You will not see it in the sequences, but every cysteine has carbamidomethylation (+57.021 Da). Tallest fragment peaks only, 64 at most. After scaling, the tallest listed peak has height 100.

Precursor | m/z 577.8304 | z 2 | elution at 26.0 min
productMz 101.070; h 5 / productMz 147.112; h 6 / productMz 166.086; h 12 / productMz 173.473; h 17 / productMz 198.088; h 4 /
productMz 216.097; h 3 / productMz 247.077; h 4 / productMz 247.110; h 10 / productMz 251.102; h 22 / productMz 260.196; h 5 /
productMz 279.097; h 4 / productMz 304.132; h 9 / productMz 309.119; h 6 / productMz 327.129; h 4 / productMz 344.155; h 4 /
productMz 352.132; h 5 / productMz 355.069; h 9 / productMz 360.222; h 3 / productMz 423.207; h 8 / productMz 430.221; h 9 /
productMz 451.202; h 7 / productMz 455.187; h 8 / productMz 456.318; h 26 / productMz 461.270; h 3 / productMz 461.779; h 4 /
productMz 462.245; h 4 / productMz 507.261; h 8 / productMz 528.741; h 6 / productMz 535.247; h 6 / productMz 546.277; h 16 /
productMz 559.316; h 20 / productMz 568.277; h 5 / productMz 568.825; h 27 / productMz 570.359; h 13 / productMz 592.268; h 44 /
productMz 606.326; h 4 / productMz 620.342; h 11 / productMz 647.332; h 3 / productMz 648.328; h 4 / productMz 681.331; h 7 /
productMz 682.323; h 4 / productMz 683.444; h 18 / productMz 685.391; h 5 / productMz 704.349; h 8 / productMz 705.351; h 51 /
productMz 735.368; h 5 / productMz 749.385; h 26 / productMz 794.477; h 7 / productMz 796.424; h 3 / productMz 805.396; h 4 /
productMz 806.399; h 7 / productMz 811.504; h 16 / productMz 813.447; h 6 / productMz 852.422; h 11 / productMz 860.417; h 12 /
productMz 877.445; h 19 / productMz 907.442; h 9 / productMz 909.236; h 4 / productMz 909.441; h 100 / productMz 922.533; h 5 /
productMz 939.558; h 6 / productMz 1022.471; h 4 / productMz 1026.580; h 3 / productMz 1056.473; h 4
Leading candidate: QSQQLNPVLK - 0.99
Molecular formula: C50H87N15O16 | Calculated mass: 1153.6455 Da | Backbone bonds with an ion: 7 of 9 | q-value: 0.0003 | Organism: Schizosaccharomyces japonicus | Precursor neutral mass: 1153.646 Da | Order not shown by the fragments: Q1-S2, P7-V8
Matched peaks:
productMz 101.070; h 5; ion a1 / productMz 147.112; h 6; ion y1 / productMz 166.086; h 12; ion n/a / productMz 173.473; h 17; ion n/a / productMz 198.088; h 4; ion b2-H2O /
productMz 216.097; h 3; ion b2 / productMz 247.077; h 4; ion n/a / productMz 247.110; h 10; ion n/a / productMz 251.102; h 22; ion n/a / productMz 260.196; h 5; ion y2 /
productMz 279.097; h 4; ion n/a / productMz 304.132; h 9; ion n/a / productMz 309.119; h 6; ion n/a / productMz 327.129; h 4; ion b3-NH3 / productMz 344.155; h 4; ion b3 /
productMz 352.132; h 5; ion n/a / productMz 355.069; h 9; ion n/a / productMz 360.222; h 3; ion n/a / productMz 423.207; h 8; ion n/a / productMz 430.221; h 9; ion n/a /
productMz 451.202; h 7; ion n/a / productMz 455.187; h 8; ion b4-NH3 / productMz 456.318; h 26; ion y4 / productMz 461.270; h 3; ion n/a / productMz 461.779; h 4; ion n/a /
productMz 462.245; h 4; ion n/a / productMz 507.261; h 8; ion n/a / productMz 528.741; h 6; ion n/a / productMz 535.247; h 6; ion n/a / productMz 546.277; h 16; ion n/a /
productMz 559.316; h 20; ion n/a / productMz 568.277; h 5; ion b5-NH3 / productMz 568.825; h 27; ion precursor-H2O^2 / productMz 570.359; h 13; ion y5 / productMz 592.268; h 44; ion n/a /
productMz 606.326; h 4; ion n/a / productMz 620.342; h 11; ion n/a / productMz 647.332; h 3; ion n/a / productMz 648.328; h 4; ion n/a / productMz 681.331; h 7; ion b6-H2O /
productMz 682.323; h 4; ion n/a / productMz 683.444; h 18; ion y6 / productMz 685.391; h 5; ion n/a / productMz 704.349; h 8; ion n/a / productMz 705.351; h 51; ion n/a /
productMz 735.368; h 5; ion n/a / productMz 749.385; h 26; ion n/a / productMz 794.477; h 7; ion y7-NH3 / productMz 796.424; h 3; ion n/a / productMz 805.396; h 4; ion n/a /
productMz 806.399; h 7; ion n/a / productMz 811.504; h 16; ion y7 / productMz 813.447; h 6; ion n/a / productMz 852.422; h 11; ion n/a / productMz 860.417; h 12; ion n/a /
productMz 877.445; h 19; ion b8-H2O / productMz 907.442; h 9; ion n/a / productMz 909.236; h 4; ion n/a / productMz 909.441; h 100; ion n/a / productMz 922.533; h 5; ion y8-NH3 /
productMz 939.558; h 6; ion y8 / productMz 1022.471; h 4; ion n/a / productMz 1026.580; h 3; ion n/a / productMz 1056.473; h 4; ion n/a

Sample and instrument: organism=Schizosaccharomyces japonicus. Cells lysed in RIPA buffer; biotinylated proteins captured on streptavidin beads, trypsin-digested, desalted on SOLAµ plates; label-free nanoLC-MS/MS (Easy-nLC 1200, 60-min C18 gradient) on Orbitrap Fusion; MaxQuant search. The digestion used trypsin. Instrument = Orbitrap Fusion; fragmentation = HCD.